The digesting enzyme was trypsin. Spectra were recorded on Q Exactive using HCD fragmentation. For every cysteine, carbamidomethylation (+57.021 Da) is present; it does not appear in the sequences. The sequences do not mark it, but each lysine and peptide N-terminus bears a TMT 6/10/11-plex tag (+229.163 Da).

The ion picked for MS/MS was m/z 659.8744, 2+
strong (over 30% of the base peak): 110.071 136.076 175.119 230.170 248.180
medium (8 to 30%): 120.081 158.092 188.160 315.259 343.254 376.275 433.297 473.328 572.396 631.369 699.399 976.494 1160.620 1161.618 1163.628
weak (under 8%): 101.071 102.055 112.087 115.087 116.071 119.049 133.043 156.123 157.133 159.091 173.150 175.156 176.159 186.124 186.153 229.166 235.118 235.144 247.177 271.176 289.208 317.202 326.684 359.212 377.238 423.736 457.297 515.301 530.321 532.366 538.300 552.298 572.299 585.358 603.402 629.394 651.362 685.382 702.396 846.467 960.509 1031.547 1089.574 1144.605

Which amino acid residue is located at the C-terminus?
R, arginine.

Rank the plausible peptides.
LNQNFNALR (confidence 99%)

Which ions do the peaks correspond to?
101.071  imm(Q)
112.087  imm(R-NH3)
120.081  imm(F)
158.092  y(1)-NH3
175.119  y(1)
230.170  cleaved tag
271.176  y(2)-NH3
315.259  a(1)
343.254  b(1)
457.297  b(2)
585.358  b(3)
651.362  parent-NH3++
699.399  b(4)
846.467  b(5)
960.509  b(6)
976.494  y(8)
1031.547  b(7)

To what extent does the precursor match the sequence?
m/z calculated: 659.8751. Resulting error: -1.0 ppm.

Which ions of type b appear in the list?
b1, b2, b3, b4, b5, b6 and b7.

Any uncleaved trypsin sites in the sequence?
Missed cleavages: none.